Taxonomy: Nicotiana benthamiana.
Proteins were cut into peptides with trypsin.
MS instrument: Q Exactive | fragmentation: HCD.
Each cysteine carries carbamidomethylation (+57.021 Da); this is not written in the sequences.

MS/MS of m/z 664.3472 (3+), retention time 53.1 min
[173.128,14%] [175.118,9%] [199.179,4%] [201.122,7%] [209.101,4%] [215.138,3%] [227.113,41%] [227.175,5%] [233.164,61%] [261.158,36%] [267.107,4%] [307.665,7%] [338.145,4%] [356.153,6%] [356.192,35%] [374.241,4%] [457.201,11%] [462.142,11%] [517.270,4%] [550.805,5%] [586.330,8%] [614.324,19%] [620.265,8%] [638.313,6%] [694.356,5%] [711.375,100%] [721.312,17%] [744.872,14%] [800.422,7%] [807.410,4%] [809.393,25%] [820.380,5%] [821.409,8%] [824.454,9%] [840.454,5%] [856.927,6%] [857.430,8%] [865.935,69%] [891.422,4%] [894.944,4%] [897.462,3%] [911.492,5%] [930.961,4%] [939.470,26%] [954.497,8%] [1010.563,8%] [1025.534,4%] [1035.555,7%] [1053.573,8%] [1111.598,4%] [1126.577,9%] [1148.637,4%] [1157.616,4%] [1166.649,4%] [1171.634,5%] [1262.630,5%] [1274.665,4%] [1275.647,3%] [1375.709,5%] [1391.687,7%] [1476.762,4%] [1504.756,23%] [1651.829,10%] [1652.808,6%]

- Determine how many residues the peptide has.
  Peptide length = 17 residues.

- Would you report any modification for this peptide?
  No.

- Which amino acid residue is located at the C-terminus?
  A = alanine.

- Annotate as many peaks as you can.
  227.113 = y2, 356.153 = y3, 457.201 = y4, 620.265 = y5, 721.312 = y6, 820.380 = y7, 891.422 = y8, 638.313 = y11++, 744.872 = y13++, 809.393 = y14++, 865.935 = y15++, 939.470 = y16++, 261.158 = b2, 374.241 = b3, 550.805 = b9++, 1171.634 = b10, 586.330 = b10++, 209.101 = y2-H2O, 338.145 = y3-H2O, 856.927 = y15-H2O++, 857.430 = y15-NH3++, 930.961 = y16-NH3++, 233.164 = a2, 173.128 = internal VT-CO, 201.122 = internal VT, 267.107 = internal EH

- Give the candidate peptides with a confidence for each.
  IFLENVIRDAVTYTEHA
Certainty: near certain, 99%
Other candidates: none

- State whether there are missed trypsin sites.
  The chain stayed uncut after R8, which makes 1.

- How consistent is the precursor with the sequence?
  The calculated m/z is 664.3459, so the error is +1.9 ppm.

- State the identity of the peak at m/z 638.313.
  For m/z 638.313, the assignment is y11++: the last 11 residues (IRDAVTYTEHA), charge 2+.